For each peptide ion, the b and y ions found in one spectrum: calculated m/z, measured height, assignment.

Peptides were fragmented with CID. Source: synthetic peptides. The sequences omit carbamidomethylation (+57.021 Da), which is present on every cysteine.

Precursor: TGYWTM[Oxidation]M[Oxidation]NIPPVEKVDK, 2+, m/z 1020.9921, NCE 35
489.303 | 32 "y4"
618.346 | 48 "y5"
717.414 | 16 "y6"
767.386 | 32 "y13^2+"
814.467 | 64 "y7"
860.426 | 64 "y14^2+"
890.426 | 16 "b15^2+"
911.520 | 999 "y8"
941.958 | 64 "y15^2+"
947.939 | 97 "b16^2+"
1130.464 | 306 "b9"
1138.647 | 48 "y10"
1227.517 | 16 "b10"
1285.682 | 32 "y11"
1423.638 | 32 "b12"
1432.717 | 32 "y12"
1533.765 | 16 "y13"
1552.681 | 32 "b13"
1779.844 | 32 "b15"